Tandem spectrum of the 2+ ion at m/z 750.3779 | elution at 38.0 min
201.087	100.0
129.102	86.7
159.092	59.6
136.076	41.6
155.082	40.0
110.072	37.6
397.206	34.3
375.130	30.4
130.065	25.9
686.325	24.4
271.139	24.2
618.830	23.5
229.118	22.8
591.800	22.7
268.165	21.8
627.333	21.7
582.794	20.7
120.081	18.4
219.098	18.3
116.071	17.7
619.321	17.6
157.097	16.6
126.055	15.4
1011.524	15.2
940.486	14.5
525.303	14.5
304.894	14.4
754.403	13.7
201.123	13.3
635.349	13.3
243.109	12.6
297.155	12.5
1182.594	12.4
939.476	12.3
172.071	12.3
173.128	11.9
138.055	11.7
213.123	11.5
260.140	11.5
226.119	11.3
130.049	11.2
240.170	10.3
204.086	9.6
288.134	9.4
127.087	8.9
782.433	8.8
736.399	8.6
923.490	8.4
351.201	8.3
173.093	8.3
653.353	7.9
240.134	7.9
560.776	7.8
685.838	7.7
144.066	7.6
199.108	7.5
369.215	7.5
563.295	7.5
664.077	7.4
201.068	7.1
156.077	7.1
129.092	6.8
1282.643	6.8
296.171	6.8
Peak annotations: {"219.10": "y_2", "155.08": "b_2", "268.17": "b_3", "397.21": "b_4", "525.30": "b_5", "653.35": "b_6", "754.40": "b_7", "940.49": "b_8", "1011.52": "b_9", "563.30": "b_10^2", "1182.59": "b_11", "591.80": "b_11^2", "201.09": "y_2-H2O", "635.35": "b_6-H2O", "736.40": "b_7-H2O", "582.79": "b_11-H2O^2", "127.09": "a_2", "240.17": "a_3", "369.22": "a_4", "243.11": "internal ANG", "271.14": "internal NGV", "159.09": "imm W"}
Call: PGIEKQTWANGVEA (confident, 99%)
Bond coverage: 11 of 13; Neutral mass: 1498.741 Da; Order not shown by the fragments: P1-G2, E13-A14

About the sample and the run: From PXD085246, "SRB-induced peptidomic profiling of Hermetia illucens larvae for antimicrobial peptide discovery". The sample was sourced from Hermetia illucens. The study looks for antimicrobial peptides that black soldier fly larvae make when challenged with the sulfate-reducing bacterium Desulfovibrio vulgaris. Fifth-instar larvae injected with D. vulgaris were compared with untreated control larvae by peptidomics, and upregulated peptides were screened as antimicrobial candidates. Whole larvae collected 24 h after injection were ground in liquid nitrogen and lysed in 8 M urea with protease inhibitor, sonicated and centrifuged; peptides were collected by ultrafiltration and analysed by EASY-nLC 1200 nanoLC-MS/MS on a Q Exactive HF-X. Recorded for this sample: material: whole larvae; time: fifth-instar larvae, 24 h after challenge; treatment: untreated control; extract: 8 M urea lysate, ultrafiltration filtrate (peptides). Protease digestion: not performed. The peptide ions were fragmented by HCD; the mass spectrometer was Q Exactive HF-X.